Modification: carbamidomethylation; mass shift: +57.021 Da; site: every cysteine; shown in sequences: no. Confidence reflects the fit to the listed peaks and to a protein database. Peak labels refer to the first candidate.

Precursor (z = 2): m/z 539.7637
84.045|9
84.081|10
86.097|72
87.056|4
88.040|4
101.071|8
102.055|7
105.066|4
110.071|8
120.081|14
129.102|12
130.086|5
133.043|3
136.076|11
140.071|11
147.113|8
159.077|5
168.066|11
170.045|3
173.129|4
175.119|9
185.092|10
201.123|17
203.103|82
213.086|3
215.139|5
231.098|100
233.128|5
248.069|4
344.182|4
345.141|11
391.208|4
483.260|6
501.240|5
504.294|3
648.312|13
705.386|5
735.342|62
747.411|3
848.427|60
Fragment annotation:
* 231.098 = b2
* 203.103 = a2
* 86.097 = immonium L/I
* 129.102 = y1-H2O
* 84.081 = immonium K-NH3
* 84.045 = immonium E-H2O
* 147.113 = y1
* 102.055 = immonium E
* 130.086 = y1-NH3
* 344.182 = b3
* 213.086 = b2-H2O
Possible identities: {"TELVEGESSK": "85%"}
Modifications: none
Formula: C44H75N11O20
Theoretical neutral mass: 1077.5190 Da
Intensity explained: 50%
Cleavages seen: 3 of 9
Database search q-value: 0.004
Source protein: Uncharacterized protein (A630023P12Rik, Q8C9Q2)

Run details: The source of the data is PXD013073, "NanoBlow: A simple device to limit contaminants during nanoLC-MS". Source organism: Mus musculus. Proteolysis was carried out with trypsin. Spectra from Q Exactive, fragmentation method HCD.